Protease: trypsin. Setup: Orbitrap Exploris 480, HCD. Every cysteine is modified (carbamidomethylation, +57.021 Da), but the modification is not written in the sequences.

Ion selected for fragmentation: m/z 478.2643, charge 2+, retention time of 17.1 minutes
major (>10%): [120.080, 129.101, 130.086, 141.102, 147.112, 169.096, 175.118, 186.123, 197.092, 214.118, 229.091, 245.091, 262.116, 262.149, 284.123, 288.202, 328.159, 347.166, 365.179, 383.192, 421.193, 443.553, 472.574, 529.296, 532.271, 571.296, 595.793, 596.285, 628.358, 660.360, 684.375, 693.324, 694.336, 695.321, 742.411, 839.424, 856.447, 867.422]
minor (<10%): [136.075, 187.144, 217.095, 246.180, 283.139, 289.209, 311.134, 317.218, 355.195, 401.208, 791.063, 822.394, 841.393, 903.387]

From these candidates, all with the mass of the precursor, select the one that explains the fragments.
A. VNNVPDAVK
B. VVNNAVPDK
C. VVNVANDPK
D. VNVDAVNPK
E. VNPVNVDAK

Best fit: A

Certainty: almost certain, 99%
Assignments: 129.101 (y1-H2O), 130.086 (y1-NH3), 147.112 (y1), 186.123 (a2), 197.092 (b2-NH3), 214.118 (b2), 229.091 (int. NN), 246.180 (y2), 284.123 (int. PDA), 311.134 (b3-NH3), 317.218 (y3), 328.159 (b3), 383.192 (int. VPDA), 529.296 (y5), 628.358 (y6), 693.324 (b7-NH3), 742.411 (y7), 839.424 (y8-NH3), 856.447 (y8)